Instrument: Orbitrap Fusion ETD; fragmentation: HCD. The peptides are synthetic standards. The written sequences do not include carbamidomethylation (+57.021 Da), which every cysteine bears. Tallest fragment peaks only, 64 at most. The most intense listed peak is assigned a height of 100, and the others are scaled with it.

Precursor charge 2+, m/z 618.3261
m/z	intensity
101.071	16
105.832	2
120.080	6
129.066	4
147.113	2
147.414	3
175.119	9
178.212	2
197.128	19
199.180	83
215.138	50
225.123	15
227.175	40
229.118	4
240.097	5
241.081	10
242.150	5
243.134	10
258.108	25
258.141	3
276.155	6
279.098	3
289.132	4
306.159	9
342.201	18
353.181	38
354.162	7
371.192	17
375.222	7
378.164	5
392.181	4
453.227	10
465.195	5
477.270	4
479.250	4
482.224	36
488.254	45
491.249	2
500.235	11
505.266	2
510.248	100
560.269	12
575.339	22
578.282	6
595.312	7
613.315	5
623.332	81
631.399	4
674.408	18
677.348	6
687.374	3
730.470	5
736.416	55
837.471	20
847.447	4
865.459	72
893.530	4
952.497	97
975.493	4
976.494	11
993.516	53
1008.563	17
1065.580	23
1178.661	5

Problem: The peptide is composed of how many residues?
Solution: 10 residues long.

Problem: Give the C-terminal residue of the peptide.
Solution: Arginine, i.e. R.

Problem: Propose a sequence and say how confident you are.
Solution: EIQELLGFMR
Reliability: 99%

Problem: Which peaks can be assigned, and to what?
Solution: 101.071 -> imm. Q; 120.080 -> imm. F; 175.119 -> y_1; 199.180 -> internal-LL-CO; 215.138 -> a_2; 225.123 -> b_2-H2O; 227.175 -> internal-LL; 240.097 -> internal-QE-H2O; 242.150 -> internal-IQ; 243.134 -> b_2; 258.108 -> internal-QE; 289.132 -> y_2-NH3; 306.159 -> y_2; 353.181 -> b_3-H2O; 354.162 -> b_3-NH3; 371.192 -> b_3; 453.227 -> y_3; 482.224 -> b_4-H2O; 488.254 -> y_8-H2O^2; 500.235 -> b_4; 510.248 -> y_4; 595.312 -> b_5-H2O; 613.315 -> b_5; 623.332 -> y_5; 736.416 -> y_6; 847.447 -> y_7-H2O; 865.459 -> y_7; 976.494 -> y_8-NH3; 993.516 -> y_8